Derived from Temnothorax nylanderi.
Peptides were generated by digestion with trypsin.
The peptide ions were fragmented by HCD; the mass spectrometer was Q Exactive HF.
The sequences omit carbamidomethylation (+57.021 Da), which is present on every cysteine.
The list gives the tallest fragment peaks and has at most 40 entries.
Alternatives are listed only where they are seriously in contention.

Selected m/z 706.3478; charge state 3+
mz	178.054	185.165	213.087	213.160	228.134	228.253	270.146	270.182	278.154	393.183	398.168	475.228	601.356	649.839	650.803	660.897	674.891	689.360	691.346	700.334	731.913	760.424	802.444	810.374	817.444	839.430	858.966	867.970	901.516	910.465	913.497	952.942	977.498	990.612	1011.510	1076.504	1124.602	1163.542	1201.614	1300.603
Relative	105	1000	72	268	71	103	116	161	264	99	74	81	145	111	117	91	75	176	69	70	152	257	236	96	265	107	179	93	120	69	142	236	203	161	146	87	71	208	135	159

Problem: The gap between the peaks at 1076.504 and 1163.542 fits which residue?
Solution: The residue mass of serine (S) is 87.032, which matches the gap of 87.038.

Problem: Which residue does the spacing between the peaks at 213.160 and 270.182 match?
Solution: A residue mass of 57.021, that of glycine (G), matches the observed gap of 57.022.

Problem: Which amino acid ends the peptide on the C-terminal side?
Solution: That is lysine (K).

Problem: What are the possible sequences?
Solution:
#1 LVGLDGYVHSAENAANLDMK (99%)

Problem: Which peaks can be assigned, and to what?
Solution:
y(2) 278.154
y(3) 393.183
y(6) 691.346
y(10) 1076.504
y(11) 1163.542
y(12) 1300.603
y(12)^2 650.803
y(13)^2 700.334
y(15)^2 810.374
y(18)^2 952.942
b(2) 213.160
b(3) 270.182
b(8) 817.444
a(2) 185.165
internal NL 228.134

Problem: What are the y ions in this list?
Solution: y2, y3, y6, y10, y11, y12, y13, y15 and y18.

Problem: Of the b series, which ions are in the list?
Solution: b2, b3 and b8.

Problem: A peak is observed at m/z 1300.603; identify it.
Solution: The peak at m/z 1300.603 is assigned to y(12), which represents the last 12 residues (HSAENAANLDMK), charge 1+.

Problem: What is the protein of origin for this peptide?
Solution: Apolipophorins (LOC112453878, A0A6J1PMU0, Temnothorax curvispinosus), residues 1145 to 1164 (shared; other genes: 1).